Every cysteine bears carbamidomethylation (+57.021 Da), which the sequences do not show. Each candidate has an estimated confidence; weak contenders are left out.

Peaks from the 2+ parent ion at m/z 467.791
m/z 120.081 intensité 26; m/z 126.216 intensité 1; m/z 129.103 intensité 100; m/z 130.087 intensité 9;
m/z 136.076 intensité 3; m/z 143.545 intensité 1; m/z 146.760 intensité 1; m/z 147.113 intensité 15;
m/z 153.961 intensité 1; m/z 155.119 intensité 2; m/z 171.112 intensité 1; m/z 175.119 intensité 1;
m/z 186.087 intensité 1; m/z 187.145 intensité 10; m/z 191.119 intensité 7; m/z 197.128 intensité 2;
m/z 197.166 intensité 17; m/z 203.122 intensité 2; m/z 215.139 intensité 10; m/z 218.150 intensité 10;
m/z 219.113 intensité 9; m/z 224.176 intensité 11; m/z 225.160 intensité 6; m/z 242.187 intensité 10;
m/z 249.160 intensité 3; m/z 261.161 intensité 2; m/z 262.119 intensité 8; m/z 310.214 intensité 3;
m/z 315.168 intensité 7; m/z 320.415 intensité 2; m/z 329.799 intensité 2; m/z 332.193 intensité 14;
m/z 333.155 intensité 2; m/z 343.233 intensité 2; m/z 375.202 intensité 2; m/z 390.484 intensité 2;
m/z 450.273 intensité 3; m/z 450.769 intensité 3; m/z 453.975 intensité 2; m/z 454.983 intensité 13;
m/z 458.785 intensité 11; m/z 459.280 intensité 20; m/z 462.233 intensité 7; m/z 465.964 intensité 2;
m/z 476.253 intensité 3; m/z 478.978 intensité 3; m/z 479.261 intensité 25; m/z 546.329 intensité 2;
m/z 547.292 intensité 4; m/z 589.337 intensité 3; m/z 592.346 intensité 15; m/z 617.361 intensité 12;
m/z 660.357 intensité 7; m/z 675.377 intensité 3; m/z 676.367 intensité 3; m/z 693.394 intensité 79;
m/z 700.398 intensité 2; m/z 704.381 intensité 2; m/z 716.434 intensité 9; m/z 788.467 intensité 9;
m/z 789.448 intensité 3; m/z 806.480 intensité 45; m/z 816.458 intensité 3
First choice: KLTLFNAK
Probability: 0.99
PTMs: none; Molecular formula: C44H75N11O11; Calculated mass: 933.5648 Da; Intensity explained: 79%; Protein: Mimecan (OGN, P20774); Location: 188-195; Precursor neutral mass: 933.567 Da; Residues whose order the peaks leave open: none
Annotated peaks:
120.081 → imm(F)
129.103 → y1-H2O
130.087 → y1-NH3
147.113 → y1
186.087 → internal-NA
187.145 → internal-LT-CO
197.128 → internal-LT-H2O
215.139 → internal-LT
218.150 → y2
224.176 → b2-H2O
225.160 → b2-NH3
242.187 → b2
261.161 → internal-LF
262.119 → internal-FN
315.168 → y3-NH3
332.193 → y3
333.155 → internal-FNA
343.233 → b3
375.202 → internal-LFN
458.785 → p-H2O 2+
459.280 → p-NH3 2+
462.233 → y4-NH3
476.253 → internal-TLFN
479.261 → y4
592.346 → y5
675.377 → y6-H2O
676.367 → y6-NH3
693.394 → y6
700.398 → b6-NH3
788.467 → b7
789.448 → y7-NH3
806.480 → y7

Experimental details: Sample source (organism): Homo sapiens. Fragment ions were generated by HCD.